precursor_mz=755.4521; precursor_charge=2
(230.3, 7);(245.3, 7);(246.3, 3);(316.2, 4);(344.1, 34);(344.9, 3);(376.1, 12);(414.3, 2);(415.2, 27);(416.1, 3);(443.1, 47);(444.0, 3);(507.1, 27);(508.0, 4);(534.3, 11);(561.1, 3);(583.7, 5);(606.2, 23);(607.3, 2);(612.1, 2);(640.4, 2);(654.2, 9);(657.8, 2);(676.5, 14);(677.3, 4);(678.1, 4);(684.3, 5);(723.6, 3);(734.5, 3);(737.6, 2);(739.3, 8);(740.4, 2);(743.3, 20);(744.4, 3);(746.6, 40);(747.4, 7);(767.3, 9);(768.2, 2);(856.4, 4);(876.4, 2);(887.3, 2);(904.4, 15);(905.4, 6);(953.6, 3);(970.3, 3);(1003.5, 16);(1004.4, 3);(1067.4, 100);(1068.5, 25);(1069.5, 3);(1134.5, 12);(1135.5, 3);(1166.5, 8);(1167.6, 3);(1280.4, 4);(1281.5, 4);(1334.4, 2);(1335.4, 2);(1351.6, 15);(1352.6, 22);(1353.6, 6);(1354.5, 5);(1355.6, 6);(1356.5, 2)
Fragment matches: 1067.4 -> y(7)+; 443.1 -> b(2)+; 746.6 -> p-H2O++; 344.1 -> b(1)+; 415.2 -> a(2)+; 507.1 -> y(2)+; 1068.5 -> y(7)+ 13C; 606.2 -> y(3)+; 743.3 -> y(4)+; 1003.5 -> b(7)+; 904.4 -> b(6)+; 1134.5 -> b(8)+; 376.1 -> y(1)+; 534.3 -> y(7)++; 767.3 -> b(5)+; 654.2 -> b(4)+; 739.3 -> a(5)+; 1166.5 -> y(8)+; 905.4 -> b(6)+ 13C; 583.7 -> y(8)++; 316.2 -> a(1)+; 508.0 -> y(2)+ 13C; 856.4 -> y(5)+; 444.0 -> b(2)+ 13C; 1167.6 -> y(8)+ 13C; 744.4 -> y(4)+ 13C; 1135.5 -> b(8)+ 13C; 1004.4 -> b(7)+ 13C; 876.4 -> a(6)+; 887.3 -> b(6)-NH3+; 607.3 -> y(3)+ 13C; 768.2 -> b(5)+ 13C
Assignment: [TMT6plex]-NVPNLHVMK[TMT6plex]
Match probability: 99%
PTMs: a TMT 6/10/11-plex tag on the N-terminus and a TMT 6/10/11-plex tag on K9 | Calculated mass: 1508.8903 Da | Precursor mass error: -0.4 ppm | Backbone bonds with an ion: 7 of 8 | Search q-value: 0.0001

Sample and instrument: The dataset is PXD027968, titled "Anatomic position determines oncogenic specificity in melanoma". Source species: Homo sapiens. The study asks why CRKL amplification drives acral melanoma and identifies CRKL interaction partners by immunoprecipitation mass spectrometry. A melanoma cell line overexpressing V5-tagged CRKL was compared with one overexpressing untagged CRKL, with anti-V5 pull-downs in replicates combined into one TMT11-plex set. Recorded for this sample: strain: WM3918; material: melanoma cells; genotype: CRKL overexpression; extract: anti-V5 immunoprecipitation; multiplexed groups: V5-tagged CRKL bait (6 replicates) and untagged CRKL control (5 replicates). Digestion protease: trypsin. Mass spectrometer Orbitrap Fusion Lumos, fragmentation CID. Fragment m/z values are accurate only to about 0.5.